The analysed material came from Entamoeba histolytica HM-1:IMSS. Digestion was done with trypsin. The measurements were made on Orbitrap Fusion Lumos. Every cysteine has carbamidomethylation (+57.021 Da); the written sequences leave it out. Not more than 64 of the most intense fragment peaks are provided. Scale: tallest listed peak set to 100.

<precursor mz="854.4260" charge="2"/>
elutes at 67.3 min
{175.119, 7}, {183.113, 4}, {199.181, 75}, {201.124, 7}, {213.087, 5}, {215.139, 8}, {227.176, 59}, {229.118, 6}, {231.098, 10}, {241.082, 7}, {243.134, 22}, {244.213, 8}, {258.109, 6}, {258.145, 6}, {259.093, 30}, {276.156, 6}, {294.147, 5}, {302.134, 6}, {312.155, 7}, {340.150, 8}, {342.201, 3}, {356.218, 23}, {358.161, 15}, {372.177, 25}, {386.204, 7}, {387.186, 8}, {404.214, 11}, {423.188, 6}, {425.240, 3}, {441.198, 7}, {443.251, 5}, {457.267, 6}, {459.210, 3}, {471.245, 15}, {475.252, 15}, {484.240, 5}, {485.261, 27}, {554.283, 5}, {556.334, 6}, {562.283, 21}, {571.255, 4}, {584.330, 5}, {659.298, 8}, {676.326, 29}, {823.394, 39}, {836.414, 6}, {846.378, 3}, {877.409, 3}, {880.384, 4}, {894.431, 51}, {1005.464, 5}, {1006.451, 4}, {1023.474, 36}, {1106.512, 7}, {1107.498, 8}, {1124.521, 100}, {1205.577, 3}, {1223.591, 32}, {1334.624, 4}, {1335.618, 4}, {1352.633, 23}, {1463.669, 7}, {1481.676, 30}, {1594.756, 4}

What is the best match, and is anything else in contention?
#1 ILEEVTEAFNSAQEK | very strong, 99%

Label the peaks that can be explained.
183.113	int VT-H2O
199.181	a2
201.124	int VT
213.087	int TE-H2O
215.139	int LE-CO
227.176	b2
229.118	int EV
231.098	int TE
241.082	int EE-H2O
243.134	int LE
258.109	int QE
258.145	y2-H2O
259.093	int EE
276.156	y2
302.134	int TEA
340.150	int EEV-H2O
356.218	b3
358.161	int EEV
372.177	int LEE
386.204	y3-H2O
387.186	y3-NH3
404.214	y3
457.267	a4
459.210	int EEVT
471.245	int LEEV
475.252	y4
485.261	b4
556.334	a5
562.283	y5
584.330	b5
659.298	y6-NH3
676.326	y6
823.394	y7
877.409	y8-NH3
894.431	y8
1005.464	y9-H2O
1006.451	y9-NH3
1023.474	y9
1106.512	y10-H2O
1107.498	y10-NH3
1124.521	y10
1205.577	y11-H2O
1223.591	y11
1334.624	y12-H2O
1335.618	y12-NH3
1352.633	y12
1463.669	y13-H2O
1481.676	y13
1594.756	y14

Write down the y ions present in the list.
y2, y3, y4, y5, y6, y7, y8, y9, y10, y11, y12, y13 and y14.

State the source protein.
Calcium-regulated actin-bundling protein C-terminal domain-containing protein (EHI_086690, C4M8Z5), residues 130 to 144.

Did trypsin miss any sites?
None were missed.

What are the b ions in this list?
b2, b3, b4 and b5.